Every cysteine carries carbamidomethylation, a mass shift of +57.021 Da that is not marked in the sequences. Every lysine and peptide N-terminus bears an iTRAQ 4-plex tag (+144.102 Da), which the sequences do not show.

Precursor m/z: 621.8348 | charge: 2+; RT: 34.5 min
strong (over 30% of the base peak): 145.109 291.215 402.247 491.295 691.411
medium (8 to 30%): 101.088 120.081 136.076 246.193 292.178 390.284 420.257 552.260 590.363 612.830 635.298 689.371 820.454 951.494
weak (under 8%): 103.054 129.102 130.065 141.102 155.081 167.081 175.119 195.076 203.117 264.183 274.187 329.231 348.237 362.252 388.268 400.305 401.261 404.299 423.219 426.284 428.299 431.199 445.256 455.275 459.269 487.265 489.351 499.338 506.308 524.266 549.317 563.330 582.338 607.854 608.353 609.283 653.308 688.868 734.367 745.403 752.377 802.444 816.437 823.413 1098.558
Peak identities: 291.215 -> y1 +K, 420.257 -> y2 +E, 491.295 -> y3 +A, 590.363 -> y4 +V, 691.411 -> y5 +T, 820.454 -> y6 +E, 951.494 -> y7 +M, 292.178 -> b1 +F, 423.219 -> b2 +M, 552.260 -> b3 +E, 653.308 -> b4 +T, 752.377 -> b5 +V, 823.413 -> b6 +A, 274.187 -> y1-NH3, 402.247 -> y2-H2O, 802.444 -> y6-H2O, 635.298 -> b4-H2O, 734.367 -> b5-H2O, 264.183 -> a1, 524.266 -> a3, 612.830 -> parent-H2O(2+), 120.081 -> Imm-F, 145.109 -> cleaved tag
Suggested sequence: FMETVAEK
Est. probability: 99%
Mods: only the fixed ones
Chemical formula: C50[13C]6H91N11[15N]2O16S
Precursor mass error: -1.5 ppm
Intensity explained: 68%
Bonds covered: 7 of 7
Protein: Clusterin (CLU, P10909)
Location: 430-437
Taxon: Homo sapiens
Observed mass: 1241.655 Da

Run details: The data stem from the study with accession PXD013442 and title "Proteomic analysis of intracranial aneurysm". The sample under study is from Homo sapiens. Sample conditions: material: brain vessel tissue; groups in itraq mix: control and three intracranial aneurysm subgroups (pooled). The proteins had been digested by trypsin. Acquisition details: instrument LTQ Orbitrap, fragmentation HCD.